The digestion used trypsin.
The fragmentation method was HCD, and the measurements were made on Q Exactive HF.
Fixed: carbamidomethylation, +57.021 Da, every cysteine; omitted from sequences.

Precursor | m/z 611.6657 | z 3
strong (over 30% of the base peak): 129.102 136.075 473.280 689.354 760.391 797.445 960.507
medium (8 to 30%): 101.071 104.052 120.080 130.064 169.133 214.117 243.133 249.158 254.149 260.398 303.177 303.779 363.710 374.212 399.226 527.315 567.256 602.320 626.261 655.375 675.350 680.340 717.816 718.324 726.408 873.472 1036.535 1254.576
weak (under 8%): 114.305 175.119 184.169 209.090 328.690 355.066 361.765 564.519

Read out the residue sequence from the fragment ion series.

The precursor is at m/z 611.6657, its charge is 3+, and its neutral mass is 1831.975 Da.

y ladder, starting at 19.018 for water plus a proton, read from the C-terminus:
y1 175.119: +156.101 = R
y2 303.177: +128.058 = Q
y3 374.212: +71.035 = A
y4 473.280: +99.068 = V
y5 602.320: +129.040 = E
y6 689.354: +87.034 = S
y7 760.391: +71.037 = A
y8 873.472: +113.081 = L/I
y9 1036.535: +163.063 = Y
Delta (MH+ - last y): 796.45 = a gap (residues unknown)

b series, read from the N-terminus, starting from a proton (1.007):
b ion 527.315: +526.308 = a gap (residues unknown)
b ion 655.375: +128.060 = Q
b ion 726.408: +71.033 = A
b ion 797.445: +71.037 = A
b ion 960.507: +163.062 = Y

These steps get as far as [gap 526.308]QAAYLASEVAQR, leaving the gaps open. L is written for L/I.

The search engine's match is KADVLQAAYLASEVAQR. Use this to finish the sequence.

The gap of 526.308 is KADVL, calculated 526.311.
Its calculated mass is 1831.979 Da, and the precursor gives 1831.975.

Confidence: near certain
Peak annotations:
mz,ion
760.39,y7
689.35,y6
136.08,imm. Y
960.51,b9
797.45,b8
473.28,y4
873.47,y8
726.41,b7
602.32,y5
374.21,y3
363.71,b7²⁺
399.23,b8²⁺
1036.54,y9
101.07,imm. Q
655.38,b6
527.32,b5
303.18,y2
175.12,y1